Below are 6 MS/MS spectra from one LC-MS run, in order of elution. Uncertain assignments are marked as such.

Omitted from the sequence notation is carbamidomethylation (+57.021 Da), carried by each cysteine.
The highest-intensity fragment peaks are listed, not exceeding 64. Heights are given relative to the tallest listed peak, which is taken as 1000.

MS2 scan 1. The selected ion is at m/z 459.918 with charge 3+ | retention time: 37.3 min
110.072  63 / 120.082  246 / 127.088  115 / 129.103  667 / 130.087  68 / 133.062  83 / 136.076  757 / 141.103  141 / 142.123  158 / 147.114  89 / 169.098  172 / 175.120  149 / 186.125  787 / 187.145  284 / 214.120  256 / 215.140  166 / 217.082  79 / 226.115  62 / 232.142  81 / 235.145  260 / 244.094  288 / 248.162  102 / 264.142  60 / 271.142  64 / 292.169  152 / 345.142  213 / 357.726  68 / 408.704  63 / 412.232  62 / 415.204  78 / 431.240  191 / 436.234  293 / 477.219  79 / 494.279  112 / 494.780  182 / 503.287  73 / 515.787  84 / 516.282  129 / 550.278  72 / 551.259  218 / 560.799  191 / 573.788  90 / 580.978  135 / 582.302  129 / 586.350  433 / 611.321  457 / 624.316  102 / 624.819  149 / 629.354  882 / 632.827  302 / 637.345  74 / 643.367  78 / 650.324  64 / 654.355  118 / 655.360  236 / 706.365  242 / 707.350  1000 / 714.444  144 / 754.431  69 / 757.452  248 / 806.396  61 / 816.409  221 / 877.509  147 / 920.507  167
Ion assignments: none
Likeliest peptide: no confident match
Observed mass: 1376.732 Da

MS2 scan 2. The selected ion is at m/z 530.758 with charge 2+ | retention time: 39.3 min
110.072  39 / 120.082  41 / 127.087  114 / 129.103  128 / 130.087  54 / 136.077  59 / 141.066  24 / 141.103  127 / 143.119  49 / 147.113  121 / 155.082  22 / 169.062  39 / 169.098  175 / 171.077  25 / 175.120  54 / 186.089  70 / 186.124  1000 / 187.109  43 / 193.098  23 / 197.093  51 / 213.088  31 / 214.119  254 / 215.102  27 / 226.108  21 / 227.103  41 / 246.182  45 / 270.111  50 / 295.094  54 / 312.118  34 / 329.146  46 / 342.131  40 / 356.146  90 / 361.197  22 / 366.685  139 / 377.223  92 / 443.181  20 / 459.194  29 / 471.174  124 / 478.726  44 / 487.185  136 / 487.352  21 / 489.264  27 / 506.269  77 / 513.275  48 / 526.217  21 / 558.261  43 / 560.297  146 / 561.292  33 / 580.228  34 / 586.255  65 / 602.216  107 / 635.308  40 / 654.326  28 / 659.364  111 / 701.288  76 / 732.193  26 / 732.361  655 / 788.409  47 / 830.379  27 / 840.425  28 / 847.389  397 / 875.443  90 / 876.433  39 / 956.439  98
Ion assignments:
ion	m/z
y1 +K	147.113
y2 +V	246.182
y3 +M	377.223
y4 +E	506.269
y5 +E	635.308
y6 +P	732.361
y6²⁺	366.685
y7 +D	847.389
b2 +NV	214.119
b3 +D	329.146
y1-H2O	129.103
y1-NH3	130.087
b2-NH3	197.093
b3-NH3	312.118
a2	186.124
internal-VD-CO	187.109
internal-DP	213.088
internal-VD	215.102
internal-PE	227.103
internal-DPE	342.131
internal-PEE	356.146
internal-DPEE	471.174
internal-PEEM	487.185
internal-PEEMV	586.255
Likeliest peptide: NVDPEEMVK [99%]
Share of listed intensity explained: 63% | From protein: Collagen alpha-3(VI) chain isoform X2 (COL6A3, A0A6J0UD58) | Residues: 1377-1385 | Observed mass: 1059.501 Da

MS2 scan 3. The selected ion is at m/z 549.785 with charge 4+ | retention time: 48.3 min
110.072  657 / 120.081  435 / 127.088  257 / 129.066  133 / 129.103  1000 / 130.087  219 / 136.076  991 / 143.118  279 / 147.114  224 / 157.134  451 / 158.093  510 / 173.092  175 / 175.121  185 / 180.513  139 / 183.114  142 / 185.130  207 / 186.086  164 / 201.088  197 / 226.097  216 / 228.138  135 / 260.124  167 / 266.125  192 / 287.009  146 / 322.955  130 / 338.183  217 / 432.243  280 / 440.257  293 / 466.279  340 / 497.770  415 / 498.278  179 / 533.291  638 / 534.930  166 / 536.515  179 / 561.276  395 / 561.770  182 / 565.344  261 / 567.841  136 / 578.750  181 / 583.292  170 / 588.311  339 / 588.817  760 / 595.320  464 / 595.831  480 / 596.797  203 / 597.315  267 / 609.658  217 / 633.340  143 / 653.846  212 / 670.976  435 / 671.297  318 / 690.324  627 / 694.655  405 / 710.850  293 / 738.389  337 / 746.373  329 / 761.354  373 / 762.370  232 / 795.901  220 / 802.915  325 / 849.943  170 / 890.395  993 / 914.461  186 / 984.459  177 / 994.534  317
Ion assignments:
ion	m/z
y1 +R	175.121
y2 +Y	338.183
y3 +K	466.279
y4 +V	565.344
y7²⁺ +SNL	440.257
y8 +N[Deamidated]	994.534
y8²⁺	497.770
y9²⁺ +A	533.291
y10²⁺ +Q	597.315
b3 +RQF	432.243
b4 +E	561.276
b5 +E	690.324
b6 +A	761.354
b7 +E	890.395
y1-NH3	158.093
y10-H2O²⁺	588.311
immonium F	120.081
immonium Y	136.076
Likeliest peptide: RQFEEAELQAN[Deamidated]SNLVKYR [90%] or RQFEEAELQANSN[Deamidated]LVKYR [5%]
Share of listed intensity explained: 39% | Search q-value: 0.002 | From protein: LOW QUALITY PROTEIN: myosin-7B (MYH7B, A0ABM5G4M9) | Residues: 1893-1910 | Observed mass: 2195.111 Da

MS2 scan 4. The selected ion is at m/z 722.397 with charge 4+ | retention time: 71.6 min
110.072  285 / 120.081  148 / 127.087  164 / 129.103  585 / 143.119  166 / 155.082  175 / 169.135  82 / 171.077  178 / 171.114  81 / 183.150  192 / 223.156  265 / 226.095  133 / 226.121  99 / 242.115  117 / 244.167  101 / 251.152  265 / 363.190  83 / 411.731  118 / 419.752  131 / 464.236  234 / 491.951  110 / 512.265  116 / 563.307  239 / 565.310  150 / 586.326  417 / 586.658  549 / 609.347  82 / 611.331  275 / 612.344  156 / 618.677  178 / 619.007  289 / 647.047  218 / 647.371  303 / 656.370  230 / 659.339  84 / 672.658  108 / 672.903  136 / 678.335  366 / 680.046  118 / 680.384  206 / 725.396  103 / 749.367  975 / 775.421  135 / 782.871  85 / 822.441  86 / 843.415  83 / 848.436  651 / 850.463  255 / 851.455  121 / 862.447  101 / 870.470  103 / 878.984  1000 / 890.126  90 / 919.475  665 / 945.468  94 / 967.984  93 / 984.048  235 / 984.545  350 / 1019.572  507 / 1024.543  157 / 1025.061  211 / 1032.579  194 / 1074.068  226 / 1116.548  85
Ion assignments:
ion	m/z
y3 +SEK	363.190
y4 +T	464.236
y5 +V	563.307
y6 +D	678.335
y7 +A	749.367
y8 +V	848.436
y9 +A	919.475
y11²⁺ +PL	565.310
y19²⁺	967.984
y20²⁺ +L	1024.543
y21²⁺ +V	1074.068
b2 +HI	251.152
b4 +FN	512.265
b5 +V	611.331
b7²⁺ +KV	419.752
b13³⁺	491.951
b15²⁺ +PE	850.463
b16²⁺ +G	878.984
b16³⁺	586.326
b17³⁺ +P	618.677
b18²⁺ +L	984.048
b18³⁺	656.370
b19²⁺ +A	1019.572
b19³⁺	680.046
y1-H2O	129.103
b12-NH3²⁺	680.384
b16-NH3²⁺	870.470
a2	223.156
internal-PG-CO	127.087
internal-AV-CO	143.119
internal-PG	155.082
internal-AV	171.114
immonium H	110.072
immonium F	120.081
b16³⁺ iso1	586.658
b17³⁺ iso1	619.007
b18²⁺ iso1	984.545
Likeliest peptide: HIFNVKVLDRPGPPEGPLAVADVTSEK picked at isotope +1 [99%]
Share of listed intensity explained: 76% | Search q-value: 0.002 | From protein: Titin (TTN, A0ABM5EUM0) | Residues: 23619-23645 | Observed mass: 2885.559 Da (M+1 peak)

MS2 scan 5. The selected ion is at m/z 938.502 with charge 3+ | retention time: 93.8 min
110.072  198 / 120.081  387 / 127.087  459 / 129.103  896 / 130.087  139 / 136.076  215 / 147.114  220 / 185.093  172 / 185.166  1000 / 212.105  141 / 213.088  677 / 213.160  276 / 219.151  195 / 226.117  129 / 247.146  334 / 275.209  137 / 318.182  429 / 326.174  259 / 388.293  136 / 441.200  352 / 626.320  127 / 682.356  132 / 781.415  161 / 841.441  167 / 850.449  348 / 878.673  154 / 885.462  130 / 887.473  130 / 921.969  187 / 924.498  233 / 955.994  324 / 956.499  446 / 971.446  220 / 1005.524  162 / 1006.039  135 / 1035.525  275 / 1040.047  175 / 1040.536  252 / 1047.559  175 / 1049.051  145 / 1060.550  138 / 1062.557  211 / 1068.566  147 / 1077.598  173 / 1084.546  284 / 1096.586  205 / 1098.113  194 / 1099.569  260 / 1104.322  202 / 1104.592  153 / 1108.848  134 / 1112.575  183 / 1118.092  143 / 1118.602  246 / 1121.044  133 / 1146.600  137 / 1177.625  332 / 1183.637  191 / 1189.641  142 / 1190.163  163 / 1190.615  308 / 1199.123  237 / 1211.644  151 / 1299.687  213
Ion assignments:
ion	m/z
y6	682.356
y9 +SSD	971.446
y10 +L	1084.546
y17²⁺	921.969
y19²⁺ +NI	1035.525
y22²⁺ +GVK[Carbamyl]	1199.123
b2 +VF	247.146
b3 +A	318.182
y20-NH3²⁺	1112.575
y22-NH3²⁺	1190.615
a2	219.151
immonium F	120.081
Likeliest peptide: VFAVGVK[Carbamyl]NIDLSEVSKLSSDSTTAFR [30%]
Observed mass: 2812.484 Da

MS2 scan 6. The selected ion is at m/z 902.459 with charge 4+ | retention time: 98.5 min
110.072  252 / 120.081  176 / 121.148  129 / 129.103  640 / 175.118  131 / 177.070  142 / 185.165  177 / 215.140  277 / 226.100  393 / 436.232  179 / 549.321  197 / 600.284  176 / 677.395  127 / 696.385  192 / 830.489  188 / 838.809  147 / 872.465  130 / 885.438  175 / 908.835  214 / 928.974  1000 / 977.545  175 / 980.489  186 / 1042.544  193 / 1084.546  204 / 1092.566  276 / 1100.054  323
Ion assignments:
ion	m/z
y1 +R	175.118
y7	830.489
y8 +F	977.545
y9 +D	1092.566
y15²⁺	928.974
y17²⁺ +NI	1042.544
y18²⁺ +D	1100.054
b4	436.232
b5 +L	549.321
b6 +F	696.385
immonium H	110.072
immonium F	120.081
Likeliest peptide: AVHQLFLDENQIDNIPN[Deamidated]NYFKDFPNLAFLR [45%] or AVHQLFLDENQIDNIPNN[Deamidated]YFKDFPNLAFLR [40%]
From protein: Prolargin (PRELP, A0A6J0TZX8) | Residues: 230-259 | Observed mass: 3605.807 Da

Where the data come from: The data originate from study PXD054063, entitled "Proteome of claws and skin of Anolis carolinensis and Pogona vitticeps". Organisms in this study: Anolis carolinensis and Pogona vitticeps. Tissue lysed in urea/thiourea/CHAPSO/DTT at 70 °C, homogenized, reduced, alkylated, SP3 bead cleanup, trypsin/LysC digestion, SPE; nano-LC Ultimate 3000 with Orbitrap Exploris 480 and FAIMS. The digestion used trypsin. Setup: Orbitrap Exploris 480, HCD.